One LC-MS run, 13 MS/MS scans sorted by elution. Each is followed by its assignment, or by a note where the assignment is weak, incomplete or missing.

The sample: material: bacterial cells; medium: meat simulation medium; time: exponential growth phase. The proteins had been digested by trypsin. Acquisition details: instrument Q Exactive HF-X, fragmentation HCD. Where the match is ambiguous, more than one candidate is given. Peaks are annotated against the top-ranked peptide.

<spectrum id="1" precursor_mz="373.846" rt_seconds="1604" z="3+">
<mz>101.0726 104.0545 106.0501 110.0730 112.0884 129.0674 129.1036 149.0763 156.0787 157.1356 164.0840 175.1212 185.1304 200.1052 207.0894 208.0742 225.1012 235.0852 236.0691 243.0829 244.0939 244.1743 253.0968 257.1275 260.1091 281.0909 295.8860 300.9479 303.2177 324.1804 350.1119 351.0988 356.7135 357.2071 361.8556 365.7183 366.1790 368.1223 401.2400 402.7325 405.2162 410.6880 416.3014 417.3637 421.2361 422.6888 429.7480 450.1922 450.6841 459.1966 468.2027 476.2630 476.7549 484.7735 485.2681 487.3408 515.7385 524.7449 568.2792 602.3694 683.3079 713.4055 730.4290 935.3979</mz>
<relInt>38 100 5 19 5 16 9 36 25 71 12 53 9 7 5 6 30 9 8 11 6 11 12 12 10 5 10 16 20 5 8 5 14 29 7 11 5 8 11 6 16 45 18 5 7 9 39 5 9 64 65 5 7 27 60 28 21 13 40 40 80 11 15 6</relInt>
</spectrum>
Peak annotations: nothing assigned
Putative peptide: unassigned

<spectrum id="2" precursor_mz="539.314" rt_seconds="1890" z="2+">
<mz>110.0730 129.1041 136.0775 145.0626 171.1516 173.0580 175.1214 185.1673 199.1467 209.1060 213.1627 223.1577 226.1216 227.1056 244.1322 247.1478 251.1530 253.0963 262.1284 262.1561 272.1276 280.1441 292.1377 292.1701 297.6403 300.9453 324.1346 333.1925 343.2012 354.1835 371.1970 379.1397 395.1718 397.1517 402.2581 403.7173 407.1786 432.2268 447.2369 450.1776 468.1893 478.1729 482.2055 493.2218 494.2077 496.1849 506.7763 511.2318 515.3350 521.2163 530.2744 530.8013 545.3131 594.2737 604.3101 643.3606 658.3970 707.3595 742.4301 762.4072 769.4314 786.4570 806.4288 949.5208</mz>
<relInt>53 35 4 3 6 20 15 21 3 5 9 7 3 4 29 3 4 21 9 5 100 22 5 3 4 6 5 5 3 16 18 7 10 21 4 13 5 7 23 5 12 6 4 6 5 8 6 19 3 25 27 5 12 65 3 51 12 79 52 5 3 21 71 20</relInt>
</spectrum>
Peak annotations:
136.0775: Y immonium
175.1214: y1
292.1701: b2
432.2268: y4
530.8013: parent-NH3^2
545.3131: y5
658.3970: y6
769.4314: y7-NH3
786.4570: y7
949.5208: y8
Putative peptide: KYQIIAGER
Est. probability: 90%
Probable co-eluting peptide: DGVVIM[+15.9949]NASR (2+, m/z 539.28): b2 173.0580, y2 262.1561, b3 272.1276, y3 333.1925, b4 371.1970, y4 447.2369, y5 594.2737, y6 707.3595, y7 806.4288

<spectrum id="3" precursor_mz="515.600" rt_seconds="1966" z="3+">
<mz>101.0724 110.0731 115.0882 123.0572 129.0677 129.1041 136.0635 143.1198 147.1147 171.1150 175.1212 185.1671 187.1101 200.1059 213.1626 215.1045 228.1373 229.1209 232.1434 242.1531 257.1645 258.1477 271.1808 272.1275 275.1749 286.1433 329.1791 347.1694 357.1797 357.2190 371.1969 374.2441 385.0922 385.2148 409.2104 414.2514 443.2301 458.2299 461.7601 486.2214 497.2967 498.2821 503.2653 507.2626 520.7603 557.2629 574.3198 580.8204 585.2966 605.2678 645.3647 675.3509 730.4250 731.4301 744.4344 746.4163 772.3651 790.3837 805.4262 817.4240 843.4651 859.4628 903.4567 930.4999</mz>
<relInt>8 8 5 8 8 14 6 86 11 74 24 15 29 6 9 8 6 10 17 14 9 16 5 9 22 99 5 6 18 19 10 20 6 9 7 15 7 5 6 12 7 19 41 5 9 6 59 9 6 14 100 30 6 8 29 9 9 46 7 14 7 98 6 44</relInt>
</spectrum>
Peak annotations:
101.0724: Q immonium
147.1147: y1
329.1791: y3-NH3
461.7601: y9-H2O^2
605.2678: b5
746.4163: y7
843.4651: y8
Putative peptide: M[+15.9949]DKVDPPSEALQAK
Est. probability: 85%
Alternative assignments: none of these [15%]

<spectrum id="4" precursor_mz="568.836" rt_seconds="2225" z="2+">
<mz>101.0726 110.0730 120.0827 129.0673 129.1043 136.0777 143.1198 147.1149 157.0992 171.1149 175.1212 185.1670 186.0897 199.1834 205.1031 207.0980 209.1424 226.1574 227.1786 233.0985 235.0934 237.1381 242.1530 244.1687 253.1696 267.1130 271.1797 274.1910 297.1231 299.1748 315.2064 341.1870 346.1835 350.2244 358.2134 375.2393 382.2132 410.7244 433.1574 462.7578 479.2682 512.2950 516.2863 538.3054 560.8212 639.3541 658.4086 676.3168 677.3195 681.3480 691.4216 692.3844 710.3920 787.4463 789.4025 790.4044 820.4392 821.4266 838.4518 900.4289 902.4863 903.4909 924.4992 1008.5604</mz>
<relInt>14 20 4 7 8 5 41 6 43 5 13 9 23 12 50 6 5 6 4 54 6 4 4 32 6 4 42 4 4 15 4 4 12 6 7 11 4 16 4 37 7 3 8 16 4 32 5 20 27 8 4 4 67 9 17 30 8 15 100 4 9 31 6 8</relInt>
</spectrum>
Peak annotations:
110.0730: H immonium
129.1043: y1-H2O
147.1149: y1
185.1670: a2
226.1574: y2-H2O
244.1687: y2
315.2064: y3
350.2244: b3
462.7578: y8^2
479.2682: b4
512.2950: y9^2
658.4086: y6
691.4216: b6
787.4463: y7
924.4992: y8
Putative peptide: LVHEIVMAPK
Est. probability: 90%
Probable co-eluting peptide: GAGIQATYTVR (2+, m/z 568.81): b2 129.0673, y1 175.1212, b3 186.0897, y2 274.1910, b4 299.1748, y3 375.2393, y4 538.3054, y5 639.3541, y6 710.3920, y7 838.4518, y9 1008.5604

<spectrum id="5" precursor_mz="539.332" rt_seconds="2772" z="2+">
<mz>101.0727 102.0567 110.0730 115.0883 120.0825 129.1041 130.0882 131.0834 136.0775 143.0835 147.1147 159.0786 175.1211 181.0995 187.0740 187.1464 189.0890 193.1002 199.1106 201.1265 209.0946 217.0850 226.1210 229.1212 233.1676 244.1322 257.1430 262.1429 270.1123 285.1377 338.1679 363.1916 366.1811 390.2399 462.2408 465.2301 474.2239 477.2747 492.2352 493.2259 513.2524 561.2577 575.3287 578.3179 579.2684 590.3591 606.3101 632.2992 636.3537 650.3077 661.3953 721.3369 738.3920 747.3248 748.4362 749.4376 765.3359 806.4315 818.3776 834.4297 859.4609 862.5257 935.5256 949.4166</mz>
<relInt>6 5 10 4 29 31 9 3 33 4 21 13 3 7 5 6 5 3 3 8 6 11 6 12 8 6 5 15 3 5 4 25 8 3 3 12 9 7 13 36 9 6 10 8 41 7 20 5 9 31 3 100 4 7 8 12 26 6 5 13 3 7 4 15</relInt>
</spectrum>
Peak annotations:
120.0825: F immonium
175.1211: y1
199.1106: b2-NH3
636.3537: y5
749.4376: y6
862.5257: y7
Putative peptide: KSLLTVFNR
Est. probability: 90%

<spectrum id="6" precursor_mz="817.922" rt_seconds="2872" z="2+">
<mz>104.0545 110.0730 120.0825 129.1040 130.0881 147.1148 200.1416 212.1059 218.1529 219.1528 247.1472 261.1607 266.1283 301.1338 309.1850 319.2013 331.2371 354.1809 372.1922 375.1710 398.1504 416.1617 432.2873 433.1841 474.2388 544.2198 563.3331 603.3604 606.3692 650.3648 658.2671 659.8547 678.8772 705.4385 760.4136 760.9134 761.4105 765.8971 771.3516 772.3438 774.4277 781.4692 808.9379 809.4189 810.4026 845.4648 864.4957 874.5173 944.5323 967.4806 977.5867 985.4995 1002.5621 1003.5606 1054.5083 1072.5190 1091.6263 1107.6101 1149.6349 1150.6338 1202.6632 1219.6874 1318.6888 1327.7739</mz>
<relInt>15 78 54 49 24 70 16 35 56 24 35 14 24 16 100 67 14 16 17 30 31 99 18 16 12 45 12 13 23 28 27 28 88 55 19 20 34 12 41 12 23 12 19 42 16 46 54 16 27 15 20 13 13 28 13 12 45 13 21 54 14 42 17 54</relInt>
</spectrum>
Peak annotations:
104.0545: M immonium
110.0730: H immonium
129.1040: y1-H2O
130.0881: y1-NH3
147.1148: y1
200.1416: y2-H2O
218.1529: y2
266.1283: int HQ
301.1338: int YH
319.2013: y3
398.1504: b3-H2O
416.1617: b3
432.2873: y4
544.2198: b4
563.3331: y5
650.3648: y6
658.2671: b5
678.8772: y12^2
760.4136: y13^2
760.9134: y13^2 isotope
761.4105: y13^2 2nd isotope
771.3516: b6
809.4189: parent-NH3^2
864.4957: y8
967.4806: b8-H2O
977.5867: y9
1054.5083: b9-H2O
1072.5190: b9
1091.6263: y10
1202.6632: y11-NH3
1219.6874: y11
Putative peptide: DYHQNITISMITAK
Est. probability: 99%
Probable co-eluting peptide: IGNSLFEADKVELAK (2+, m/z 817.45): y3 331.2371, b4 372.1922, y9 1002.5621, y10 1149.6349

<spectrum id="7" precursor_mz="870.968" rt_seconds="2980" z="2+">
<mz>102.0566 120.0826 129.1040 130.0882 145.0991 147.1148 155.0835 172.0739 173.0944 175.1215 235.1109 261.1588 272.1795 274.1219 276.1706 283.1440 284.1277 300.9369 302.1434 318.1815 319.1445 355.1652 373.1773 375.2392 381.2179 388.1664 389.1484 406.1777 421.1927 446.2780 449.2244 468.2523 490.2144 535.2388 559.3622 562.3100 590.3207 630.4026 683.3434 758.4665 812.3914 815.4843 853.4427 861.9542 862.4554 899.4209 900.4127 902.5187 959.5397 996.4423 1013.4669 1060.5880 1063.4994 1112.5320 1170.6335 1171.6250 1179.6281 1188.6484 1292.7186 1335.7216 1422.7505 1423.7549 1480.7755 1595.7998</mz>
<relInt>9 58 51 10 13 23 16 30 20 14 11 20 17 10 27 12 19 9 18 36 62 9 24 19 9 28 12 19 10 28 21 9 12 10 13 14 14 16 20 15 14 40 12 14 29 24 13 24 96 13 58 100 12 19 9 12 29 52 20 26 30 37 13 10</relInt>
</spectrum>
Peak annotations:
102.0566: E immonium
129.1040: y1-H2O
130.0882: y1-NH3
147.1148: y1
261.1588: y2
272.1795: a2
318.1815: y3
449.2244: y4
562.3100: y5
590.3207: b10^2
862.4554: parent-NH3^2
1179.6281: b10
1292.7186: b11
1423.7549: b12
1480.7755: b13
Putative peptide: WIGPRPETIELMGNK
Est. probability: 90%
Probable co-eluting peptide: NGFSFQTGSGGAALAVTR (2+, m/z 870.95): b2 172.0739, y1 175.1215, y2 276.1706, b3 319.1445, y3 375.2392, b4 406.1777, y4 446.2780, y5 559.3622, y6 630.4026, y8 758.4665, y9 815.4843, y10 902.5187, y11 959.5397, y12 1060.5880, y13 1188.6484, y14 1335.7216, y15 1422.7505

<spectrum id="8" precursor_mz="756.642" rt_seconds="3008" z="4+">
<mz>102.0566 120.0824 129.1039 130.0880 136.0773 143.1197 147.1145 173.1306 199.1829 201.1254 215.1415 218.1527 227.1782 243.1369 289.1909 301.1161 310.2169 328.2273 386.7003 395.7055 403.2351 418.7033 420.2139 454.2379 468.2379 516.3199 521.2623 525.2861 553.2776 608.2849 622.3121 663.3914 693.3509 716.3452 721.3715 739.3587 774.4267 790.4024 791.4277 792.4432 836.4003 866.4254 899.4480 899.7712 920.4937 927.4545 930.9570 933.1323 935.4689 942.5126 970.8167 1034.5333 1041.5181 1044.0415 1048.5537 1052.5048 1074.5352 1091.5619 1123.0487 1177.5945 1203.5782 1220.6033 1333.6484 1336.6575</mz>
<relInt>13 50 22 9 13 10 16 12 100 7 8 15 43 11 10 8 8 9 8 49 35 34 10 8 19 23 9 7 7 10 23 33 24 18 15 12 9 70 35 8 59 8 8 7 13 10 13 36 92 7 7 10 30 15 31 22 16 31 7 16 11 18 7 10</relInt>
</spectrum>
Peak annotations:
102.0566: E immonium
120.0824: F immonium
129.1039: y1-H2O
130.0880: y1-NH3
136.0773: Y immonium
147.1145: y1
173.1306: int TV-CO
199.1829: a2
201.1254: int TV
215.1415: int LT
227.1782: b2
243.1369: int EL
310.2169: b3-H2O
328.2273: b3
386.7003: y8-H2O^2
395.7055: y8^2
420.2139: y4
521.2623: y5
622.3121: y6
693.3509: y7
790.4024: y8
866.4254: y23^3
899.4480: y24^3
933.1323: y25^3
942.5126: b8
970.8167: y26^3
1041.5181: y19^2
1044.0415: b18^2
1052.5048: y10
1123.0487: y20^2
1336.6575: y13
Putative peptide: LLTVTNHYPYELDKGNIDFPATTTGDK
Est. probability: 99%

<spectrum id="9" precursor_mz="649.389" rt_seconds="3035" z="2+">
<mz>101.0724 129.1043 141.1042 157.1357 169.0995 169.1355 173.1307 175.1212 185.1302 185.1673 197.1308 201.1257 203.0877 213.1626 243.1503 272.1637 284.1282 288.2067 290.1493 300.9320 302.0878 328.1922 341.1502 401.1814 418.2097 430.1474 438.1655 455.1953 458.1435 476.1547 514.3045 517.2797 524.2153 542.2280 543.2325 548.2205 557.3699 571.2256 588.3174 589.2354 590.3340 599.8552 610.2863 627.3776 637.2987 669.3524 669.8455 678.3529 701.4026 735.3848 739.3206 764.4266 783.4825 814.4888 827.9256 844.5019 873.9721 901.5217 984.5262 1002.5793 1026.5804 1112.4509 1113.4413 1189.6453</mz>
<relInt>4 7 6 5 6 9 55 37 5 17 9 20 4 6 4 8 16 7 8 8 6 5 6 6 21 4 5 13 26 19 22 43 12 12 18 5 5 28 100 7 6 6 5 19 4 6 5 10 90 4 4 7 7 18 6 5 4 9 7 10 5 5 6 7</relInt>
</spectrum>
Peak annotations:
129.1043: y1-H2O
169.1355: a2
197.1308: b2
557.3699: y5
599.8552: y12^2
844.5019: y8
1002.5793: y10
Putative peptide: VPVSAGVMPIISK
Est. probability: 90%

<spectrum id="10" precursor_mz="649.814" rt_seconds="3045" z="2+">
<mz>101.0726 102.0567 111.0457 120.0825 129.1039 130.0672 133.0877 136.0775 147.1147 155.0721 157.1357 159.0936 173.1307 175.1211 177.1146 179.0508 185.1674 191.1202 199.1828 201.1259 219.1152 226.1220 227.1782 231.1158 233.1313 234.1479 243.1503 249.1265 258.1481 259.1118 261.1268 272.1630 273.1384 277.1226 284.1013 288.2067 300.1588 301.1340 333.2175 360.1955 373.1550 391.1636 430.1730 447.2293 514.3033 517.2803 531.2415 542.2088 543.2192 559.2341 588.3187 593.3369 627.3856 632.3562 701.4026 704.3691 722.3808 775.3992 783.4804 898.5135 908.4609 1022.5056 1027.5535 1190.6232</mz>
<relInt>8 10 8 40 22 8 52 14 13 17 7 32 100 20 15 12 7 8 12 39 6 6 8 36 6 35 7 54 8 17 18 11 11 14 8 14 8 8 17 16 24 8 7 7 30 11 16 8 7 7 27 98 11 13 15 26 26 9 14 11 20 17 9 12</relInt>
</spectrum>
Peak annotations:
102.0567: a1
120.0825: F immonium
129.1039: y1-H2O
136.0775: Y immonium
147.1147: y1
159.0936: W immonium
234.1479: y2
249.1265: a2
259.1118: b2-H2O
277.1226: b2
333.2175: y3
360.1955: int PYV
373.1550: b3-H2O
391.1636: b3
447.2293: int PYVS
559.2341: b4-H2O
593.3369: y5
704.3691: y6-H2O
722.3808: y6
908.4609: y7
1022.5056: y8
Putative peptide: EFNWEPYVSK
Est. probability: 99%

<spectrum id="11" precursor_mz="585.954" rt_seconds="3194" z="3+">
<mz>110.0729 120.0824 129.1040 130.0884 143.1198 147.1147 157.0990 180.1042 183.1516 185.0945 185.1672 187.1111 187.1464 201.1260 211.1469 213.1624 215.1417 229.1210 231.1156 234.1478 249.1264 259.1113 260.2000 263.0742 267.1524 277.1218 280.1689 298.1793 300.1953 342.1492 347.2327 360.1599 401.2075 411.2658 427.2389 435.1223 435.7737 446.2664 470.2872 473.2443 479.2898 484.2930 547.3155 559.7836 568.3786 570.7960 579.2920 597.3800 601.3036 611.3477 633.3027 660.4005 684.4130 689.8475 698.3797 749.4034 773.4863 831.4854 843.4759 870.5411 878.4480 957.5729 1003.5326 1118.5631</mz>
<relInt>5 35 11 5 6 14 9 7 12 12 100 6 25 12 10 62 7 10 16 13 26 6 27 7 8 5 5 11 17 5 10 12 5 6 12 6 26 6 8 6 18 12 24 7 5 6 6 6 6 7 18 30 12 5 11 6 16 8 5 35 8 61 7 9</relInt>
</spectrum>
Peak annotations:
110.0729: H immonium
120.0824: F immonium
129.1040: y1-H2O
130.0884: y1-NH3
147.1147: y1
234.1478: y2
249.1264: a2
259.1113: b2-H2O
277.1218: b2
347.2327: y3
360.1599: b3-H2O
435.1223: int M[+15.9949]DGD
473.2443: b4-H2O
484.2930: y4
559.7836: y10^2
597.3800: y5
601.3036: y11-CH4SO^2
633.3027: y11^2
684.4130: y6
689.8475: y12^2
831.4854: y7
1003.5326: y9
1118.5631: y10
Putative peptide: EFTIM[+15.9949]DGDFSLHLSK
Est. probability: 99%
Probable co-eluting peptide: LVSPILTADLK (2+, m/z 585.37): b2 213.1624, y2 260.2000, b3 300.1953, y4 446.2664, y5 547.3155, y6 660.4005, y7 773.4863, y8 870.5411, y9 957.5729

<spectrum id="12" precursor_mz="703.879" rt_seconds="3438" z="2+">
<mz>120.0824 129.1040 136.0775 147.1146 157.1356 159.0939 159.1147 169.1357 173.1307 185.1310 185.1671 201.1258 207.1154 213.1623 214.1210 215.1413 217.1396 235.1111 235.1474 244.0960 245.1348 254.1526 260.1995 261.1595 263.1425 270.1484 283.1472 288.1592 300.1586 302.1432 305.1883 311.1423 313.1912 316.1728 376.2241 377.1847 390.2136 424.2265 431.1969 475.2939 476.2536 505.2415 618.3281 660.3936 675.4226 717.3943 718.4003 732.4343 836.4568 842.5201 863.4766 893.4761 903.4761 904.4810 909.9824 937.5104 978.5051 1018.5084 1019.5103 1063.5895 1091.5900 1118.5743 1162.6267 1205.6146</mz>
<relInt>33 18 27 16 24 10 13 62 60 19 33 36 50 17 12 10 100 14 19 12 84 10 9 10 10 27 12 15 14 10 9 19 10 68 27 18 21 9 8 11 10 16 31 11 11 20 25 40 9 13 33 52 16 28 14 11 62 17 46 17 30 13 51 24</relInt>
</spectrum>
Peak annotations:
129.1040: y1-H2O
147.1146: y1
217.1396: a2
245.1348: b2
288.1592: y3-NH3
300.1586: int ALD
305.1883: y3
316.1728: b3
376.2241: y4
475.2939: y5
732.4343: y8
863.4766: y9
978.5051: y10
1091.5900: y11
1162.6267: y12
Putative peptide: LMALDMGSLVAGTK
Est. probability: 99%
Probable co-eluting peptide: SLSVDWVLDASGR (2+, m/z 702.87): b2 201.1258, y4 390.2136, y5 505.2415, y6 618.3281, y7 717.3943, y8 903.4761, y9 1018.5084

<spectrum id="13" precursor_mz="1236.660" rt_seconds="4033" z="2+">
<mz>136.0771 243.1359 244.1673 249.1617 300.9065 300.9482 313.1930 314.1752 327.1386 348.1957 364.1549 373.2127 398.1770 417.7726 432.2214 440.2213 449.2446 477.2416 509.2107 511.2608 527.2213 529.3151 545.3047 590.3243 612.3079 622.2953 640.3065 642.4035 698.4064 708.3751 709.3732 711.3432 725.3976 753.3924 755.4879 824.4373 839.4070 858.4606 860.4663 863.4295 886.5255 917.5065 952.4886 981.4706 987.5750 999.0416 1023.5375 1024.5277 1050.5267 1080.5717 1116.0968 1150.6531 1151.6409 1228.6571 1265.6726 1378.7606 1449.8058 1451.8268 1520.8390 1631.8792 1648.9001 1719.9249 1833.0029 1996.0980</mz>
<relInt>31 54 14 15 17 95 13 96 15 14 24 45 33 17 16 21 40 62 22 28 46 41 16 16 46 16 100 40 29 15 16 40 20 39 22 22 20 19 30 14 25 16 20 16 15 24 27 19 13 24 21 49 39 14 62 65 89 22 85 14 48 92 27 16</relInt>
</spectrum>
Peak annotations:
136.0771: Y immonium
243.1359: b2
313.1930: int IAQ
314.1752: b3
327.1386: int YY
348.1957: int YIA
364.1549: int EAY
373.2127: y3
398.1770: int AYY
440.2213: int YYI
449.2446: a4
477.2416: b4
511.2608: int AYYI
527.2213: int EAYY
529.3151: y4
612.3079: a5
622.2953: b5-H2O
640.3065: b5
642.4035: y5
725.3976: y12^2
753.3924: b6
755.4879: y6
824.4373: b7
860.4663: y15^2
886.5255: y7
952.4886: b8
987.5750: y8
1023.5375: b9
1150.6531: y9
1265.6726: y10
1378.7606: y11
1449.8058: y12
1520.8390: y13
1631.8792: y14-NH3
1648.9001: y14
1719.9249: y15
1833.0029: y16
1996.0980: y17
Putative peptide: IEAYYIAQAALDYTMILRPEK
Est. probability: 99%